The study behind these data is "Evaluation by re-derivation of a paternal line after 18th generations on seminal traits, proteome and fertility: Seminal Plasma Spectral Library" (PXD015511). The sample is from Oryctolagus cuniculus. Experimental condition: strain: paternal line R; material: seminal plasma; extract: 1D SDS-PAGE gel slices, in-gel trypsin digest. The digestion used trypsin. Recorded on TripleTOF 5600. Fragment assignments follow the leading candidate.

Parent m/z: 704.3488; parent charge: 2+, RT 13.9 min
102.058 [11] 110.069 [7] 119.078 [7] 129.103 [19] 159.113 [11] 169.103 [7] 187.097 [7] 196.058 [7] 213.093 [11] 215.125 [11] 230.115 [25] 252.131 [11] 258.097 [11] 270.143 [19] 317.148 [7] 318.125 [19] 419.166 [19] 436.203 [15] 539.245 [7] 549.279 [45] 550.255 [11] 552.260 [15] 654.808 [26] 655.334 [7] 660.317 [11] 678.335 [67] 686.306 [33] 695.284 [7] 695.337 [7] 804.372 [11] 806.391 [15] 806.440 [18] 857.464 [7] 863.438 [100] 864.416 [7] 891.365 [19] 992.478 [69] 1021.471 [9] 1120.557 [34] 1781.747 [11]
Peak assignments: 436.203 is y(3), 549.279 is y(4), 678.335 is y(5), 863.438 is y(7), 992.478 is y(8), 1120.557 is y(9), 654.808 is y(11)(2+), 318.125 is y(2)-NH3, 419.166 is y(3)-NH3, 660.317 is y(5)-H2O, 552.260 is y(9)-NH3(2+), 270.143 is b(3)-H2O, 159.113 is a(2), 695.337 is precursor-H2O(2+)
Possible peptides:
#1 VSTQEGKELTC(cam)R [99%]
Molecular formula: C56H98N18O22S; Monoisotopic mass: 1406.6824 Da; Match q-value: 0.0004; Protein: Gamma-glutamylcyclotransferase (GGCT, G1SNK5); Organism: Oryctolagus cuniculus; Precursor neutral mass: 1406.683 Da